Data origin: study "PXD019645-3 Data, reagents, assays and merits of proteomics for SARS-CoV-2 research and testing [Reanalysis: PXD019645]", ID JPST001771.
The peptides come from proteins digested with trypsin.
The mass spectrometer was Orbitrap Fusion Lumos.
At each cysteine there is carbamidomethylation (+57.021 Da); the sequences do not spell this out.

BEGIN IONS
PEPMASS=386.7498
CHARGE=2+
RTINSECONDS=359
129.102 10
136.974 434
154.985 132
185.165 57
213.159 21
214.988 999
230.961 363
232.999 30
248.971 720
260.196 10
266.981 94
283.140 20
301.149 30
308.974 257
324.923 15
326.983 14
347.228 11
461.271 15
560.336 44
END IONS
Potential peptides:
#1 VIVNSLK, 90%
PTMs: none; Elemental formula: C35H65N9O10; Monoisotopic mass: 771.4854 Da; Explained intensity: 5%; Bonds covered: 4 of 6; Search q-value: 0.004; Order not fixed by the main ion series: V1-I2, L6-K7
Fragment matches:
185.165  a2
560.336  y5
213.159  b2
461.271  y4
347.228  y3
129.102  y1-18
260.196  y2